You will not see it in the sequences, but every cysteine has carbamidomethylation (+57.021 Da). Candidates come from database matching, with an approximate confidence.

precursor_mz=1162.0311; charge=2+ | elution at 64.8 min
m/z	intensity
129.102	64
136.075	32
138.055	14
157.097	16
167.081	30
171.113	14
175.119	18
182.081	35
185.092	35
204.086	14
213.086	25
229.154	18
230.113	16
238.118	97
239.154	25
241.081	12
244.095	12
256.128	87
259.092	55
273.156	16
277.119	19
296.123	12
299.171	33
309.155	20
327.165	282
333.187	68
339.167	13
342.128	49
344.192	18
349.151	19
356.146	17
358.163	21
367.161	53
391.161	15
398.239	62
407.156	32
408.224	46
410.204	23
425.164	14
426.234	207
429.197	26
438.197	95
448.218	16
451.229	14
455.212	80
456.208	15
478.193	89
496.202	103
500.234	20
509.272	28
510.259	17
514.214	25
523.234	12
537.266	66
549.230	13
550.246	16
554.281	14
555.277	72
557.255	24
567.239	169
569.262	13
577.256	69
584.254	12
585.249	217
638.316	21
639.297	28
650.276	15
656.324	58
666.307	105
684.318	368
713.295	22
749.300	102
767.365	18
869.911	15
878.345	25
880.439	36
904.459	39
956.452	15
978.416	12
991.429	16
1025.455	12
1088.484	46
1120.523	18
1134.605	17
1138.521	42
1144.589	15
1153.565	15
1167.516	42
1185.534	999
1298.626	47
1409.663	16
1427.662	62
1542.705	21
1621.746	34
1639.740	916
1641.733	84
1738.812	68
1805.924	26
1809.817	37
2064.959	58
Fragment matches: 175.12 y1 +R; 333.19 y3 +AS; 448.22 y4 +D; 577.26 y5 +E; 749.30 y7 +GD; 878.35 y8 +E; 991.43 y9 +L; 1088.48 y10 +P; 1185.53 y11 +P; 1298.63 y12 +I; 1427.66 y13 +E; 1542.71 y14 +D; 1639.74 y15 +P; 1738.81 y16 +V; 869.91 y16++; 2064.96 y20; 259.09 b2 +EE; 356.15 b3 +P; 514.21 b5 +SA; 585.25 b6 +A; 684.32 b7 +V; 1138.52 b11; 1167.52 y11-H2O; 1409.66 y13-H2O; 1621.75 y15-H2O; 241.08 b2-H2O; 425.16 b4-H2O; 496.20 b5-H2O; 567.24 b6-H2O; 666.31 b7-H2O; 1120.52 b11-H2O; 557.26 a6; 656.32 a7; 157.10 int. PS-CO; 167.08 int. PS-H2O; 171.11 int. AV; 185.09 int. PS; 213.09 int. PD; 230.11 int. SAA; 238.12 int. PSA-H2O; 256.13 int. PSA; 327.17 int. PSAA; 342.13 int. PDE; 358.16 int. DEI; 426.23 int. PSAAV; 455.21 int. PDEI
Peptide matches:
1. EEPSAAVPDEIPPLEGDEDASR - 99%
Elemental formula: C97H151N25O41
Mass error: -1.0 ppm
Intensity explained: 76%
Backbone bonds with an ion: 17 of 21
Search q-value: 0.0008
Neutral mass: 2322.048 Da
Residues whose order the peaks leave open: S4-A5, G16-D17, A20-S21

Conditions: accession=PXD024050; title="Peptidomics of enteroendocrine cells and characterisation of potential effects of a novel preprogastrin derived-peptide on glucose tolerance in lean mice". Sample organism: Mus musculus. No protease was added before measurement. Mass spectrometer used: Q Exactive.